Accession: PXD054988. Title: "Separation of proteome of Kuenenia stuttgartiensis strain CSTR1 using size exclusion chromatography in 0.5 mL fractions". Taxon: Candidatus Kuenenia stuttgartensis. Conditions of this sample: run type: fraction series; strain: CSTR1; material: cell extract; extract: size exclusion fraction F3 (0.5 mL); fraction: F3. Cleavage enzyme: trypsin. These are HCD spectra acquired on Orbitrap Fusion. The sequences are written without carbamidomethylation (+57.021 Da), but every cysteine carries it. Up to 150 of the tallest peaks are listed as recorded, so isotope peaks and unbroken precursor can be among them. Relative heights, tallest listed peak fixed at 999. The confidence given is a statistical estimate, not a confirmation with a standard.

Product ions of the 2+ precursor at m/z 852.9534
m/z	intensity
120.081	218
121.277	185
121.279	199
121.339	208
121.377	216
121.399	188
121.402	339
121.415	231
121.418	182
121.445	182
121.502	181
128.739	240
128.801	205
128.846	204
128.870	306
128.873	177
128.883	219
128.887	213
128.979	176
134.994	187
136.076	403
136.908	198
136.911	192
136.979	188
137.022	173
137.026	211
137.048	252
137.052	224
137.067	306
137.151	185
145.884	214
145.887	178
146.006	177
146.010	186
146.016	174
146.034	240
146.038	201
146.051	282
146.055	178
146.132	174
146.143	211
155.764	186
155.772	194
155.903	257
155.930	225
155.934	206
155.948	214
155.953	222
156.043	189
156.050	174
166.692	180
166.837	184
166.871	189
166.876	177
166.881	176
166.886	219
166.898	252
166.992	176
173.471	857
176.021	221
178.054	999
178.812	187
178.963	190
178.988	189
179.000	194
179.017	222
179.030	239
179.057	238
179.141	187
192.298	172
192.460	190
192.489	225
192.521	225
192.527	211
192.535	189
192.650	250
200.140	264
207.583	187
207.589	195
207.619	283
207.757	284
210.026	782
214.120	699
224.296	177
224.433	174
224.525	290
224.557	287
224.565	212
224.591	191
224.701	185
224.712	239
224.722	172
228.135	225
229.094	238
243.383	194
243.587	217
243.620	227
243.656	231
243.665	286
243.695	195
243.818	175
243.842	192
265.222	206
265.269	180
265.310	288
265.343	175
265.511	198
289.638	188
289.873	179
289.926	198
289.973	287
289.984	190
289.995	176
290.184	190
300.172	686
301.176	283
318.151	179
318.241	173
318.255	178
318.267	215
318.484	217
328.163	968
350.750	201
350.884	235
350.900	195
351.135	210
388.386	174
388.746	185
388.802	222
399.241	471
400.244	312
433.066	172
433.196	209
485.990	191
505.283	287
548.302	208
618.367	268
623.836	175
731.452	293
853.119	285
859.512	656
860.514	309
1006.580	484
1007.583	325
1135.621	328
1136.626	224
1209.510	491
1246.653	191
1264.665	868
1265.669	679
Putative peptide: VNNIEEFGALLNLMK
Match probability: 99%
Lower-ranked matches: none in contention
Bond coverage: 9 of 14
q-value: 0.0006
Source protein: Putative serine proteinase DegP (degP, Q1Q2S7)
Position in protein: 425-439
Organism: Kuenenia stuttgartiensis
Ion assignments:
m/z 505.283: y4
m/z 618.367: y5 +L
m/z 731.452: y6 +L
m/z 859.512: y8 +GA
m/z 1006.580: y9 +F
m/z 1135.621: y10 +E
m/z 1264.665: y11 +E
m/z 214.120: b2 +VN
m/z 328.163: b3 +N
m/z 1246.653: y11-H2O
m/z 623.836: y11-H2O^2+
m/z 120.081: imm F
m/z 860.514: y8 iso1
m/z 1007.583: y9 iso1
m/z 1136.626: y10 iso1
m/z 1265.669: y11 iso1